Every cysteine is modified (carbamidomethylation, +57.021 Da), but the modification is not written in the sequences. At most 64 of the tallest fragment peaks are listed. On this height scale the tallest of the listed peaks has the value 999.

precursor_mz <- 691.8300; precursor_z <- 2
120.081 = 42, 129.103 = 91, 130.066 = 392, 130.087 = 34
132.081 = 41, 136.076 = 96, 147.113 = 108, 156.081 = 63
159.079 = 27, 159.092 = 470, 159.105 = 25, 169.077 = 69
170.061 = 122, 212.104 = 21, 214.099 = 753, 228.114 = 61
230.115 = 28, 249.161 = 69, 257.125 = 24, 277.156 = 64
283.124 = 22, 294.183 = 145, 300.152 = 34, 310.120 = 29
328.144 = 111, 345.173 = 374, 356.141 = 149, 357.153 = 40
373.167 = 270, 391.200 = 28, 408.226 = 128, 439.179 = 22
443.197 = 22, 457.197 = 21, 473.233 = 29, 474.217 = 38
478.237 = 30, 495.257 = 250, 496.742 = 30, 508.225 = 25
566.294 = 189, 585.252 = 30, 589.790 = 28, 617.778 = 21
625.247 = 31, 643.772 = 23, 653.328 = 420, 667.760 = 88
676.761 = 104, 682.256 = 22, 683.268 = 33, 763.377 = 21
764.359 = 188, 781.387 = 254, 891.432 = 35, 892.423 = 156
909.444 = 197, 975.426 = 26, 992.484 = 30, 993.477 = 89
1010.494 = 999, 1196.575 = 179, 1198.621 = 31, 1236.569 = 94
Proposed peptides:
* WWTQQSASNFK (confidence 0.99)
Elemental formula: C64H87N17O18 | Calculated monoisotopic mass: 1381.6415 Da | Cleavages seen: 10 of 10 | Protein match: Neprilysin (MME, P08473) | Position in protein: 606-616 | Order taken from the database: none
Labelled peaks:
120.081: Imm-F
129.103: y1-H2O
130.087: y1-NH3
147.113: y1
159.092: Imm-W
212.104: int(TQ-H2O)
230.115: int(TQ)
257.125: int(QQ)
277.156: y2-NH3
294.183: y2
345.173: a2
373.167: b2
391.200: y7++
408.226: y3
474.217: b3
478.237: y4-NH3
495.257: y4
496.742: y9-H2O++
566.294: y5
585.252: b4-NH3
589.790: y10-H2O++
653.328: y6
763.377: y7-H2O
764.359: y7-NH3
781.387: y7
891.432: y8-H2O
892.423: y8-NH3
909.444: y8
975.426: b8
992.484: y9-H2O
993.477: y9-NH3
1010.494: y9
1196.575: y10

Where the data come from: The sample under study is from Homo sapiens. The data were collected using HCD fragmentation.